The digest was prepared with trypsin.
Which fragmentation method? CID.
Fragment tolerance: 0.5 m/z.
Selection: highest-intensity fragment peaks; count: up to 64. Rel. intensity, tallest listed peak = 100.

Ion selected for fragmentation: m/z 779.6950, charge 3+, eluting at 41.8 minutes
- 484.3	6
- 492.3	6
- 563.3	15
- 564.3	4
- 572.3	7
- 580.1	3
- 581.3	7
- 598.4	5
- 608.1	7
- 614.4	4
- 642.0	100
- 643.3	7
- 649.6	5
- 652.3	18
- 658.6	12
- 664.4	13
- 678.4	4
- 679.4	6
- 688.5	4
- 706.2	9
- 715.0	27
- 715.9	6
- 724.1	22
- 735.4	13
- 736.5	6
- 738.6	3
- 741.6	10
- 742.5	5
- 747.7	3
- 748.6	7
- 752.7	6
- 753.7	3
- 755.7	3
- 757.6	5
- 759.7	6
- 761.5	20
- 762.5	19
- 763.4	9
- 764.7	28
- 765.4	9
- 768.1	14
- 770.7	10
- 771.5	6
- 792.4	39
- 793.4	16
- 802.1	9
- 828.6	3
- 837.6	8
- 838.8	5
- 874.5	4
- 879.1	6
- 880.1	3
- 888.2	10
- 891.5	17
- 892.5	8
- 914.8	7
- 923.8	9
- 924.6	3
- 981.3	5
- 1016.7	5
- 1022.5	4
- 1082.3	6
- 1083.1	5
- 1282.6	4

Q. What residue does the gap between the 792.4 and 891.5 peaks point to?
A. Peak-to-peak difference 99.1; matches valine (V), residue mass 99.1.

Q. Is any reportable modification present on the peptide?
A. Yes. Modification entry: oxidation on M9.

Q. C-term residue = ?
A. That is arginine (R).

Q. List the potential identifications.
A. SAVNRDPGM(ox)AQATMVGATADAMR
Certainty: fairly confident, 95%

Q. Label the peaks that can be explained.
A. {"492.3": "y4", "563.3": "y5", "564.3": "y5 M+1", "572.3": "b11(2+)", "643.3": "b6", "658.6": "b13(2+)", "664.4": "y6", "715.0": "b14-H2O(2+)", "724.1": "b14(2+)", "735.4": "y7", "736.5": "y7 M+1", "792.4": "y8", "793.4": "y8 M+1", "802.1": "b16(2+)", "837.6": "b17(2+)", "874.5": "y9-NH3", "888.2": "b18(2+)", "891.5": "y9", "892.5": "y9 M+1", "923.8": "b19(2+)", "1022.5": "y10"}